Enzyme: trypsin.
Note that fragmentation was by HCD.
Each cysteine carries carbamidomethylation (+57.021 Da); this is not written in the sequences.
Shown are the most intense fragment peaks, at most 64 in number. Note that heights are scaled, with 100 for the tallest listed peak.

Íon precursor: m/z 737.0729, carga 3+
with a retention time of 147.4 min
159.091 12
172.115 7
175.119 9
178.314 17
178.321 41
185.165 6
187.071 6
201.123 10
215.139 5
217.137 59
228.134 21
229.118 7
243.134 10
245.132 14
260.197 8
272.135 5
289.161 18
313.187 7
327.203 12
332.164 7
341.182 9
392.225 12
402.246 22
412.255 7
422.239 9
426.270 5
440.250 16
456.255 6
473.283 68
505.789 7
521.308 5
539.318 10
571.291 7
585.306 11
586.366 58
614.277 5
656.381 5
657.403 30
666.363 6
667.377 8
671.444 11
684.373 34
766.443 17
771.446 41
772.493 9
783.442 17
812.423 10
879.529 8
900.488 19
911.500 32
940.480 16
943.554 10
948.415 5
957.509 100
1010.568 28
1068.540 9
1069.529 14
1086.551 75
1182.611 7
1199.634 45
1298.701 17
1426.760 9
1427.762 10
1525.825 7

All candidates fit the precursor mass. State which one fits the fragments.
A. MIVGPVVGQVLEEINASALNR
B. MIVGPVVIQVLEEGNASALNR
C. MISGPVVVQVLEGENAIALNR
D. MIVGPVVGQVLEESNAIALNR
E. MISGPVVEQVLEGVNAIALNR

Option: C; peptide: MISGPVVVQVLEGENAIALNR. Matching b and y ions: 5 for A, 5 for B, 21 for C, 8 for D and 12 for E.

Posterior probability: 99%
Assigned peaks: 175.119 (y1 +R), 289.161 (y2 +N), 402.246 (y3 +L), 473.283 (y4 +A), 586.366 (y5 +I), 657.403 (y6 +A), 771.446 (y7 +N), 900.488 (y8 +E), 957.509 (y9 +G), 1086.551 (y10 +E), 1199.634 (y11 +L), 1298.701 (y12 +V), 1426.760 (y13 +Q), 1525.825 (y14 +V), 245.132 (b2 +MI), 332.164 (b3 +S), 585.306 (b6 +GPV), 684.373 (b7 +V), 783.442 (b8 +V), 911.500 (b9 +Q), 1010.568 (b10 +V), 272.135 (y2-NH3), 456.255 (y4-NH3), 940.480 (y9-NH3), 1068.540 (y10-H2O), 1069.529 (y10-NH3), 1182.611 (y11-NH3), 666.363 (b7-H2O), 217.137 (a2), 656.381 (a7), 187.071 (internal EG), 201.123 (internal IS), 215.139 (internal LE-CO), 228.134 (internal VQ), 243.134 (internal LE), 327.203 (internal VVQ), 341.182 (internal SGPV), 412.255 (internal IALN), 426.270 (internal VVVQ), 1427.762 (y13 iso1)